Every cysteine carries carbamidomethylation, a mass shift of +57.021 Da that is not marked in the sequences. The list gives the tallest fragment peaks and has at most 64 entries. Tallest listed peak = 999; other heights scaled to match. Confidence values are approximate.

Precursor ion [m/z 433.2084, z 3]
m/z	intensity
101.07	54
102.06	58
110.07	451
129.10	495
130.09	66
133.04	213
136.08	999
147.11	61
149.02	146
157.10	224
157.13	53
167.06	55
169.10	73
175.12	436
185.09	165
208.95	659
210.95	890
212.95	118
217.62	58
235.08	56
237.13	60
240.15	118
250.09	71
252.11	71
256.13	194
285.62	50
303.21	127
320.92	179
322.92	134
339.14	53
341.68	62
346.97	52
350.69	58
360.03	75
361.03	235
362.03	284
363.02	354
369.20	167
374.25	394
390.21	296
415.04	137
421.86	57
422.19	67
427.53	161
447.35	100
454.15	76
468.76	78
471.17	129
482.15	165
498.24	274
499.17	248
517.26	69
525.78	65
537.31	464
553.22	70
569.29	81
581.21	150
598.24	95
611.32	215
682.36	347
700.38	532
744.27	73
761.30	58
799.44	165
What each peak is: y1 at 175.12, y2 at 303.21, y3 at 374.25, y4 at 537.31, y5 at 700.38, y5++ at 350.69, y6 at 799.44, y7++ at 468.76, y8++ at 525.78, y9++ at 569.29, b4 at 499.17, b4++ at 250.09, b5 at 598.24, b6 at 761.30, y8-NH3++ at 517.26, b4-NH3 at 482.15, b5-NH3 at 581.21, b6-NH3 at 744.27, a1 at 133.04, a4 at 471.17, parent-NH3+++ at 427.53, internal HV at 237.13, internal NH at 252.11, internal SNH at 339.14, Imm-H at 110.07, Imm-Y at 136.08
Proposed sequence: CSNHVYYAKR (confidence 0.99)
Formula: C56H84N18O16S; Monoisotopic mass: 1296.6033 Da; Mass error: +0.0 ppm; From protein: Acrosin-binding protein (ACRBP, Q8NEB7); Stretches of unproven order: none

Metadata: The biological source of the sample is Homo sapiens. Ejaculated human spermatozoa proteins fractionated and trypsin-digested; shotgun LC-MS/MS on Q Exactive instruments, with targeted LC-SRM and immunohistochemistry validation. Conditions of this sample: material: ejaculated spermatozoa. Protein cleavage by trypsin. Fragmentation was done with HCD.